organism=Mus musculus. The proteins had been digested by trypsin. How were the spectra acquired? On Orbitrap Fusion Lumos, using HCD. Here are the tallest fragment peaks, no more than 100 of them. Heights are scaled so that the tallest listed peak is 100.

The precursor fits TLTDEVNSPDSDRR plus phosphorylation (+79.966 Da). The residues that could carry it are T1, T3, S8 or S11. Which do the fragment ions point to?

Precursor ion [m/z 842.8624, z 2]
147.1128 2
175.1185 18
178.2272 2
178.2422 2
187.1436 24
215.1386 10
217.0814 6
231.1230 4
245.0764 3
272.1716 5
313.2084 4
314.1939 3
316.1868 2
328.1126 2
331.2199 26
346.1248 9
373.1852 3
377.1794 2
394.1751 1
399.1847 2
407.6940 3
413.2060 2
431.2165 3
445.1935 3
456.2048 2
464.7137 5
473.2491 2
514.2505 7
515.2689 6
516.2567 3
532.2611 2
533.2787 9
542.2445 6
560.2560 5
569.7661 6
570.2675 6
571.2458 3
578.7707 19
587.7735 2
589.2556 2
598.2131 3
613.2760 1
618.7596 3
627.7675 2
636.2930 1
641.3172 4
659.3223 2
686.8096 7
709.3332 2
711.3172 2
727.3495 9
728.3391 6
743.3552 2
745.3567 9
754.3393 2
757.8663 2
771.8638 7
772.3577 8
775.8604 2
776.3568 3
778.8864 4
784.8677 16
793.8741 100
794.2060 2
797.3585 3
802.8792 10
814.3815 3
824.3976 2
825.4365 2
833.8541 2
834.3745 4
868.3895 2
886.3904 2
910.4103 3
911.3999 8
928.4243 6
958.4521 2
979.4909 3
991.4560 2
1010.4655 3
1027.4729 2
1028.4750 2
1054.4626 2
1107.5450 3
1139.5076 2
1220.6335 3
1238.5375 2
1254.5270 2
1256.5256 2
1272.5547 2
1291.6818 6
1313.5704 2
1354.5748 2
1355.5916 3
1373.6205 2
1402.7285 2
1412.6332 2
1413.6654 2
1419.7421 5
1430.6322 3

The ion evidence from y4 at 533.2787 and y6 at 745.3567 matches a modified S8 and not a modification on S11. Modification at S8 explains b4 at 431.2165, b5 at 560.2560 and y10^2+ at 627.7675; modification at T3 does not. Modification at S8 explains b2 at 215.1386, b4 at 431.2165 and b5 at 560.2560; modification at T1 does not. The modification is located at S8, i.e. TLTDEVNS(+79.97)PDSDRR.

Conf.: high, 99%
Fragment annotation: 175.12 y1 | 187.14 a2 | 215.14 b2 | 217.08 int. TD | 245.08 int. DE | 313.21 y2-H2O | 314.19 y2-NH3 | 316.19 b3 | 328.11 int. TDE-H2O | 331.22 y2 | 346.12 int. TDE | 407.69 y7-H3PO4^2+ | 413.21 b4-H2O | 431.22 b4 | 445.19 int. TDEV | 464.71 y8-H3PO4^2+ | 514.25 y9-H3PO4^2+ | 515.27 y4-H2O | 516.26 y4-NH3 | 532.26 a5 | 533.28 y4 | 542.24 b5-H2O | 560.26 b5 | 571.25 int. PDSDR | 578.77 y10-H3PO4^2+ | 618.76 y10-H2O^2+ | 627.77 y10^2+ | 636.29 y11-H3PO4^2+ | 641.32 b6-H2O | 659.32 b6 | 686.81 y12-H3PO4^2+ | 727.35 y6-H2O | 728.34 y6-NH3 | 743.36 y13-H3PO4^2+ | 745.36 y6 | 793.87 prec-H3PO4^2+ | 814.38 y7-H3PO4 | 833.85 prec-H2O^2+ | 928.42 y8-H3PO4 | 1054.46 b10-H3PO4 | 1254.53 y10 | 1256.53 b12-H3PO4 | 1412.63 b13-H3PO4